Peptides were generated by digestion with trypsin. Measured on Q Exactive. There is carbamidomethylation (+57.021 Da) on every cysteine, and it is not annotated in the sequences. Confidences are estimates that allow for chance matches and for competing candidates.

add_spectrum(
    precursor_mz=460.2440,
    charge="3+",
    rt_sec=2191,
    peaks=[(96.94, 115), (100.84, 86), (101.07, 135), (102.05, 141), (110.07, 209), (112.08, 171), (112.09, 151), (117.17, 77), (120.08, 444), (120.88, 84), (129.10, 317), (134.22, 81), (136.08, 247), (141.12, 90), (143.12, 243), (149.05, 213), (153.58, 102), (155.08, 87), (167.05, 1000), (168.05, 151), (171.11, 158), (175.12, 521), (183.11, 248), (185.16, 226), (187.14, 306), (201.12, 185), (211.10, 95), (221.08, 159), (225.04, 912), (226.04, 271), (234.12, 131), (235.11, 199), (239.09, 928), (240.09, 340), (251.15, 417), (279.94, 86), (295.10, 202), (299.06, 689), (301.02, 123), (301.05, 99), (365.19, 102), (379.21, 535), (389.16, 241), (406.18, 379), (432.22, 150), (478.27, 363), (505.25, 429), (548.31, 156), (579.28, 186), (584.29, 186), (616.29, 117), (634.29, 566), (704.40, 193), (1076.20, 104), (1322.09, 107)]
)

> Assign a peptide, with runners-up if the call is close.
LHQVPGIEVCAR
Probability: 99%

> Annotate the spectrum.
175.12 [y1] | 406.18 [y3] | 505.25 [y4] | 634.29 [y5] | 251.15 [b2] | 379.21 [b3] | 478.27 [b4] | 389.16 [y3-NH3] | 616.29 [y5-H2O] | 365.19 [y6-H2O++] | 101.07 [Q immonium] | 102.05 [E immonium] | 110.07 [H immonium] | 112.09 [R-NH3 immonium]

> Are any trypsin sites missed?
It has none.

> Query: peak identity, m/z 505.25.
m/z 505.25 is assigned as y4, that is, the last 4 residues (VCAR), charge 1+.